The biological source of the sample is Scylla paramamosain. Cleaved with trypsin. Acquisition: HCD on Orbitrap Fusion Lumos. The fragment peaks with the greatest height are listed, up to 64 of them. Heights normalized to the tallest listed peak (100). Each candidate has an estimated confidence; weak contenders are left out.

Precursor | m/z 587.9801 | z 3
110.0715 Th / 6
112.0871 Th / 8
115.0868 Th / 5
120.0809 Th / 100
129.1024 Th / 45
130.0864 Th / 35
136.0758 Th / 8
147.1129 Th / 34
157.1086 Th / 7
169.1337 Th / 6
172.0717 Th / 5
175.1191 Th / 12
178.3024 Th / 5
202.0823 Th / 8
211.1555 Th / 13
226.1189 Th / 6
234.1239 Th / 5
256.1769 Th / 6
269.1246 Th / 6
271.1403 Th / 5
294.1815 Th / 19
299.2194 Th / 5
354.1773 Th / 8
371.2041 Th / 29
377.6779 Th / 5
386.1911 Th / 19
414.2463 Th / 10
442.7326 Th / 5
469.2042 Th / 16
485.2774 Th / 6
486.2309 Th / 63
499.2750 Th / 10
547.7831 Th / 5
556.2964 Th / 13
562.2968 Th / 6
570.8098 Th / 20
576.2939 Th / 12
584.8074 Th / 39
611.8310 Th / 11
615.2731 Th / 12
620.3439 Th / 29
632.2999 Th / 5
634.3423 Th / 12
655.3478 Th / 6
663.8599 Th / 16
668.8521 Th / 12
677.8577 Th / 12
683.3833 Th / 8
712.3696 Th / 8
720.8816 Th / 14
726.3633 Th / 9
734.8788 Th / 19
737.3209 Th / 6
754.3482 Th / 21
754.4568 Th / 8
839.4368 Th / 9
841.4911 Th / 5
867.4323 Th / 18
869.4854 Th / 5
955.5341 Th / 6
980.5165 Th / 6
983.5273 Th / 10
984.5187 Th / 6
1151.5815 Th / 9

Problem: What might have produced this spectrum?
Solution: RVDDERIINGVSNFK (near certain)

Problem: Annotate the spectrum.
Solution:
m/z 112.0871: immonium R-NH3
m/z 120.0809: b2-NH3(2+)
m/z 129.1024: y1-H2O
m/z 130.0864: y1-NH3
m/z 147.1129: y1
m/z 172.0717: int. NG
m/z 202.0823: int. SN
m/z 256.1769: b2
m/z 271.1403: int. NGV
m/z 294.1815: y2
m/z 354.1773: b3-NH3
m/z 371.2041: b3
m/z 377.6779: b6-NH3(2+)
m/z 386.1911: b6(2+)
m/z 442.7326: b7(2+)
m/z 469.2042: b4-NH3
m/z 486.2309: b4
m/z 499.2750: b8(2+)
m/z 547.7831: b9-NH3(2+)
m/z 556.2964: b9(2+)
m/z 576.2939: b10-NH3(2+)
m/z 584.8074: b10(2+)
m/z 615.2731: b5
m/z 634.3423: b11(2+)
m/z 668.8521: b12-H2O(2+)
m/z 677.8577: b12(2+)
m/z 726.3633: b13-NH3(2+)
m/z 734.8788: b13(2+)
m/z 754.3482: b6-NH3
m/z 867.4323: b7-NH3
m/z 980.5165: b8-NH3
m/z 1151.5815: b10-NH3

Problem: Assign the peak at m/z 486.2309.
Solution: m/z 486.2309 is b4: the first 4 residues (RVDD), charge 1+.